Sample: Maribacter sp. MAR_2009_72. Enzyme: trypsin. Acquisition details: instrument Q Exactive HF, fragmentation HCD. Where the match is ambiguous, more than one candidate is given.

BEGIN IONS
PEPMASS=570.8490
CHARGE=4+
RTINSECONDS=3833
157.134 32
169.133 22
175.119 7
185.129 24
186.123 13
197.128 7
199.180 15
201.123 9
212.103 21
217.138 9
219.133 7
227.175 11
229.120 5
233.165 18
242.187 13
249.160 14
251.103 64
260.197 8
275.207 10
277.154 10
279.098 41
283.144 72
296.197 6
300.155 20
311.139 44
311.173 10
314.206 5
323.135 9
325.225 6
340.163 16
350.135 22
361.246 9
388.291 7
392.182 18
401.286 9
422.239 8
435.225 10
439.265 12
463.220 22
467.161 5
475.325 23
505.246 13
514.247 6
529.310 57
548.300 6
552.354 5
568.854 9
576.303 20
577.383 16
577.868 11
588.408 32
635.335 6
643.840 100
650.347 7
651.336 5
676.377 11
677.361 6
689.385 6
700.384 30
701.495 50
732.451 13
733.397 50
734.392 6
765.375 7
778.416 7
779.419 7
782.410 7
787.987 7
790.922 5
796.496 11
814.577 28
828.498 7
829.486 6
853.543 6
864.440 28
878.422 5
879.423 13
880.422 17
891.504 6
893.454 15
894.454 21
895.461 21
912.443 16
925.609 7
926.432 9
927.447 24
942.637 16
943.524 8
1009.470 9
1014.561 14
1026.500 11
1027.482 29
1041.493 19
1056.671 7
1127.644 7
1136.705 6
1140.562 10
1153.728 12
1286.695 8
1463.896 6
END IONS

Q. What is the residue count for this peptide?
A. 20 residues in total.

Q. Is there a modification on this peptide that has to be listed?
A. No.

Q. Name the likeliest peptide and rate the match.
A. IADYLIKPVNPNQILLSLKK (prob. 99%)

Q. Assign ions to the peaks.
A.
157.13,a(2)
185.13,b(2)
275.21,y(2)
296.20,int LLS-H2O
300.16,b(3)
311.17,int PVN
314.21,int LLS
325.23,int KPV
340.16,int PNQ
350.14,int ADY
388.29,y(3)
392.18,int DYL
435.23,a(4)
439.27,int KPVN
463.22,b(4)
475.33,y(4)
568.85,y(10)-NH3++
576.30,b(5)
588.41,y(5)
689.39,b(6)
701.50,y(6)
732.45,y(13)++
787.99,y(14)-NH3++
796.50,y(14)++
814.58,y(7)
925.61,y(8)-NH3
942.64,y(8)
1056.67,y(9)
1127.64,b(10)
1136.71,y(10)-NH3
1153.73,y(10)
1463.90,y(13)
Likely co-fragmented peptide: DYMGFPSLGR, charge 2, m/z 571.77; its peaks: y(1) 175.12, b(2) 279.10, b(4) 467.16, y(5) 529.31, y(6) 676.38, y(7) 733.40, y(8) 864.44